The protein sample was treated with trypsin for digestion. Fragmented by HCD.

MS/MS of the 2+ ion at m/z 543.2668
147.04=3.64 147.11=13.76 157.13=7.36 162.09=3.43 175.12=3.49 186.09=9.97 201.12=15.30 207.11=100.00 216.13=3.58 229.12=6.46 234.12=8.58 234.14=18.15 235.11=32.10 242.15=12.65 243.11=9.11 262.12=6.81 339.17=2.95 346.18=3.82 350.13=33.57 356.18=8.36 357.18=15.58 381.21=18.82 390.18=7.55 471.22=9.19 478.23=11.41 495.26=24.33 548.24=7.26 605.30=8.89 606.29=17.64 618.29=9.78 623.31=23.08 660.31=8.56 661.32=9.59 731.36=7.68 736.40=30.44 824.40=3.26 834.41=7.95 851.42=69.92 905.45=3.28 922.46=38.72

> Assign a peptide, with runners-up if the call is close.
YADLQNFSK 99%

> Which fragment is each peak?
y1 147.11
int. DL-CO 201.12
a2 207.11
y2-H2O 216.13
int. DL 229.12
int. NF-CO 234.12
y2 234.14
b2 235.11
int. LQ 242.15
int. QN 243.11
int. NF 262.12
b3 350.13
y3 381.21
int. QNF 390.18
int. DLQN 471.22
y4-NH3 478.23
y4 495.26
y5-H2O 605.30
y5-NH3 606.29
y5 623.31
y6 736.40
y7 851.42
y8 922.46

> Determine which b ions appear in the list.
b2 and b3.